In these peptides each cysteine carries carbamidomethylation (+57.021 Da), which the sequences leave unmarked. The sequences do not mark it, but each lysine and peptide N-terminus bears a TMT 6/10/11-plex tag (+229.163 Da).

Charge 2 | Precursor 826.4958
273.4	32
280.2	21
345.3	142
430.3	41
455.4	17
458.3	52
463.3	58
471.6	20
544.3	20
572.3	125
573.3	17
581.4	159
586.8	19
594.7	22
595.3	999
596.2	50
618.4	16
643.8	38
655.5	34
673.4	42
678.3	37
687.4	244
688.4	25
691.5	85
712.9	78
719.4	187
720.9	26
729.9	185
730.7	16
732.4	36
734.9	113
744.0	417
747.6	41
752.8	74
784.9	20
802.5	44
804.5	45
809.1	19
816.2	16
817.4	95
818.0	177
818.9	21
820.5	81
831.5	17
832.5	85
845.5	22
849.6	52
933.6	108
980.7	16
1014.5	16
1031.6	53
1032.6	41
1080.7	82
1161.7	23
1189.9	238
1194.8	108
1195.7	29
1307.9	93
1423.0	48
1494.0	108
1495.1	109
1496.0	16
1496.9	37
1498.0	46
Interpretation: DINFLKPSLF
How sure: 0.70
Also possible: DLNFLKPSLF, probability 0.30
The I/L forms fit the peaks equally well.
Annotated peaks for the first candidate: y4 (463.3), y5 (820.5), y6 (933.6), y7 (1080.7), y8 (1194.8), y9 (1307.9), b1 (345.3), b2 (458.3), b3 (572.3), b4 (719.4), b5 (832.5), b6 (1189.9), b6(2+) (595.3), b8(2+) (687.4), b9(2+) (744.0), y5-H2O (802.5), b9-H2O(2+) (734.9), a2 (430.3), a4 (691.5), a5 (804.5), a6 (1161.7), p-H2O(2+) (817.4), b3 13C (573.3), y8 13C (1195.7)

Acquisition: The sample under study is from Paratrimastix pyriformis. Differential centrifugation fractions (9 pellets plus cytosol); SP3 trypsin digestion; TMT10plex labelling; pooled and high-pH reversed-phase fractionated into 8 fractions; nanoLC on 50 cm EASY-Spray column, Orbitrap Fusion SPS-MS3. Cleaved with trypsin. Fragmentation: CID; instrument: Orbitrap Fusion. Low-resolution MS/MS; allow 0.5 m/z on fragment masses.